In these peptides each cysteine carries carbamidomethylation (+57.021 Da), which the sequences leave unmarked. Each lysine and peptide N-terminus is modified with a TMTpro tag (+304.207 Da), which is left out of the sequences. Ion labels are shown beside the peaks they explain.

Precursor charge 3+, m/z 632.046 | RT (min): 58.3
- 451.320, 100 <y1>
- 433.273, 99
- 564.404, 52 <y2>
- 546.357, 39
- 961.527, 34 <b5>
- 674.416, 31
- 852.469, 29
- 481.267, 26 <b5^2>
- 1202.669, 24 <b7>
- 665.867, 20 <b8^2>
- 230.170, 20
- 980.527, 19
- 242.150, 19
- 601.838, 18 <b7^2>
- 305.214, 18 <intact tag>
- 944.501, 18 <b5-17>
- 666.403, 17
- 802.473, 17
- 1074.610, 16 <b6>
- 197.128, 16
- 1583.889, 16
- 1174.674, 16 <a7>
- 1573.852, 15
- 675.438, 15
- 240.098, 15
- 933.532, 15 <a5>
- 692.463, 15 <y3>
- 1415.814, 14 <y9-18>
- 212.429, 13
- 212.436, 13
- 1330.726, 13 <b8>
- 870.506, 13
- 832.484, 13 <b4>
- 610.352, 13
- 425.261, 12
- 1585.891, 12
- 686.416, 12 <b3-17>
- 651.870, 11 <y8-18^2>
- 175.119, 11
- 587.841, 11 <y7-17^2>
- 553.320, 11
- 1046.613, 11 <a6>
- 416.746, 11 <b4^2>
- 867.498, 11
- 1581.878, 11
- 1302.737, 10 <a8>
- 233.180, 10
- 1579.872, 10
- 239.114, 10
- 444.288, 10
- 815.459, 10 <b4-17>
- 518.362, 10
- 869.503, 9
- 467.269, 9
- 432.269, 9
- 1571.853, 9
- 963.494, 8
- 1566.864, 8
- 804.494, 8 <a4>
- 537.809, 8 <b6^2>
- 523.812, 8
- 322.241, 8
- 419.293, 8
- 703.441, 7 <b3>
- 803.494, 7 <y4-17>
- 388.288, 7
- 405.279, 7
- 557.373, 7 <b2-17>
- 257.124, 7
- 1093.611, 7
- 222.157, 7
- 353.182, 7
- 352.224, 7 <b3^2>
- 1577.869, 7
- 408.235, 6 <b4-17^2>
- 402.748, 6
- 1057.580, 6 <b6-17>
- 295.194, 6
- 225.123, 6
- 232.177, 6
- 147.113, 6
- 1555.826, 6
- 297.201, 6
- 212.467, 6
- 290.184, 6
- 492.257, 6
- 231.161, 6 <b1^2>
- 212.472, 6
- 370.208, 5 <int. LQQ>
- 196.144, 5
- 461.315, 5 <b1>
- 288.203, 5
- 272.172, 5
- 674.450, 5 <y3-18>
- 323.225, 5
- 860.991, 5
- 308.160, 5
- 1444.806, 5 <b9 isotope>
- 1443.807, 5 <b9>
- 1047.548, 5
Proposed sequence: RLEEELQQLK - high
Elemental formula: C71[13C]14H146N18[15N]4O25 | Theoretical neutral mass: 1893.1181 Da | Share of listed intensity explained: 43% | Bond coverage: 8 of 9 | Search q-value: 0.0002 | Species: Rattus norvegicus | Measured neutral mass: 1893.116 Da | Residues the ladder does not order: L2-E3

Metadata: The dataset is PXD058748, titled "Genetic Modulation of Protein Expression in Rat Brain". Species sampled: Rattus norvegicus. Conditions of this sample: material: whole brain. Enzyme used for proteolysis: trypsin. The peptide ions were fragmented by HCD; the mass spectrometer was Orbitrap Fusion.